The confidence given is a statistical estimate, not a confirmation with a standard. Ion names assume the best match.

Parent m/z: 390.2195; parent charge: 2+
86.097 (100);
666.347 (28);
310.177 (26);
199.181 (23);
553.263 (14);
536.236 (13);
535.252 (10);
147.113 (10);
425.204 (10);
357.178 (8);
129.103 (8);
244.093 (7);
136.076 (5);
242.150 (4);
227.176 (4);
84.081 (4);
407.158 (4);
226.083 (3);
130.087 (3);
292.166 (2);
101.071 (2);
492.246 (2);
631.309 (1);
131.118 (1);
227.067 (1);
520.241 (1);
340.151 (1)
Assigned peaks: 147.113 is y1, 310.177 is y2, 425.204 is y3, 553.263 is y5, 666.347 is y6, 227.176 is b2, 129.103 is y1-H2O, 130.087 is y1-NH3, 292.166 is y2-H2O, 535.252 is y5-H2O, 536.236 is y5-NH3, 199.181 is a2, 242.150 is int. LAG, 244.093 is int. AGD, 357.178 is int. LAGD, 407.158 is int. AGDY, 84.081 is imm. K-NH3, 86.097 is imm. L/I, 136.076 is imm. Y
Top hit: ILAGDYK
Posterior probability: 99%
Modifications: none
Formula: C36H58N8O11
Monoisotopic mass: 778.4225 Da
From protein: DNA-binding protein SMUBP-2 (ighmbp2, M9MM98)
Position in protein: 394-400
Organism: Danio rerio
Order taken from the database: A3-G4

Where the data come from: The analysed material came from Danio rerio. Digested with trypsin. Fragmentation mode: HCD.